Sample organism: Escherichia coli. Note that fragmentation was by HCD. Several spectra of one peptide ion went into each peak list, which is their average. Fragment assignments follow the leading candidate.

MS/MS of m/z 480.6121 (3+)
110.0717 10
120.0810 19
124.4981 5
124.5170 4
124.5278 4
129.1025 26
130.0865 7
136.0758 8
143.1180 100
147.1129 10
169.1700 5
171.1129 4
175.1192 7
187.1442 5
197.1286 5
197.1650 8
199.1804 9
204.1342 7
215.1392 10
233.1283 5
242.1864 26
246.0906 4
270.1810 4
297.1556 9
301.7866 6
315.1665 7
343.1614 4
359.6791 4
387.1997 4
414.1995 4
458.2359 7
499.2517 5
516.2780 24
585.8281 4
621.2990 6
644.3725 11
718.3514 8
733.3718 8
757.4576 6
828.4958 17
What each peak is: {"y1 +K": 147.1129, "y5": 516.2780, "y6 +K": 644.3725, "y7 +I": 757.4576, "y8 +A": 828.4958, "y12²⁺": 585.8281, "b1 +[Carbamidomethyl]-I": 171.1129, "b2 +V": 270.1810, "b5 +GDG": 499.2517, "y1-H2O": 129.1025, "y1-NH3": 130.0865, "a1": 143.1180, "a2": 242.1864, "int(GDGI)": 343.1614}
Rank 1: [Carbamidomethyl]-IVGDGIAIKPTGNK (high)
Modified residues: carbamidomethylation on the N-terminus | Chemical formula: C63H110N18O20 | Calculated monoisotopic mass: 1438.8144 Da | Share of listed intensity explained: 58% | Bond coverage: 8 of 13 | Protein's organism: Escherichia coli | Order not shown by the fragments: G3-G5, P10-N13